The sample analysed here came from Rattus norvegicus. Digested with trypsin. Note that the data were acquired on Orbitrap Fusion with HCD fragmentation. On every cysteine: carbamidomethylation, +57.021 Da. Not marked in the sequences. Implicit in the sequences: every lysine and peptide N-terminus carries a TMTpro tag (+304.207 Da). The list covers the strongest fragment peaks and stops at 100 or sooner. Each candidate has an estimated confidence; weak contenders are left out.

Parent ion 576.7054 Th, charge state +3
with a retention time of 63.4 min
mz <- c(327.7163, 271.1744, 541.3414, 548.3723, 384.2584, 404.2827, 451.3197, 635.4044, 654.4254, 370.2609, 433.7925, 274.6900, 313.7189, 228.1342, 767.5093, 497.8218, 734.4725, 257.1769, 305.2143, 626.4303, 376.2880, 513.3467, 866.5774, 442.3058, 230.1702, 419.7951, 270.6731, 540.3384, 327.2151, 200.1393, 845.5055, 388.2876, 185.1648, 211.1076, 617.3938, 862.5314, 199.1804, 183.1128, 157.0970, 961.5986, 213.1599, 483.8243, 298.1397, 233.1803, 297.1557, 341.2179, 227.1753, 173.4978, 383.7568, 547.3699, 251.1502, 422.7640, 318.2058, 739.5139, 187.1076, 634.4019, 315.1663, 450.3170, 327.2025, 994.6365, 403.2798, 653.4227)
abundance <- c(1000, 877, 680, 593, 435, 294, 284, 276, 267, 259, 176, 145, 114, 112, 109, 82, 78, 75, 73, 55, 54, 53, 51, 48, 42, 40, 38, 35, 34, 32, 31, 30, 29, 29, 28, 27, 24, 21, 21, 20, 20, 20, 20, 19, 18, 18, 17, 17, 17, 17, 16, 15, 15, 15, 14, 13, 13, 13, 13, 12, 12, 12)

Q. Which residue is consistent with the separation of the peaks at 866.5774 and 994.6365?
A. Spacing 128.0591 -> glutamine (Q), residue mass 128.0586.

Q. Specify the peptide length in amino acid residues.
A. It contains 10 residues.

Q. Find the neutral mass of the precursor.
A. That works out to 1727.094 Da: (m/z − 1.00728) × 3.

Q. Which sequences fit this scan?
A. VHLIVQVSPK
How sure: high, 99%

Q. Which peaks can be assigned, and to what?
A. y1+ = 451.3197, y2+ = 548.3723, y2++ = 274.6900, y3+ = 635.4044, y3++ = 318.2058, y4+ = 734.4725, y5+ = 862.5314, y6+ = 961.5986, b1+ = 404.2827, b2+ = 541.3414, b2++ = 271.1744, b3+ = 654.4254, b3++ = 327.7163, b4+ = 767.5093, b4++ = 384.2584, b5+ = 866.5774, b5++ = 433.7925, b6+ = 994.6365, b6++ = 497.8218, y3-H2O+ = 617.3938, y5-NH3+ = 845.5055, y5-H2O++ = 422.7640, a1+ = 376.2880, a2+ = 513.3467, a3+ = 626.4303, a4+ = 739.5139, IV-CO internal = 185.1648, VS internal = 187.1076, LI-CO internal = 199.1804, VQ-CO internal = 200.1393, IV internal = 213.1599, LI internal = 227.1753, VQ internal = 228.1342, HL internal = 251.1502, QVS-H2O internal = 297.1557, QVS internal = 315.1663, VQV internal = 327.2025, IVQ internal = 341.2179, tag ion = 305.2143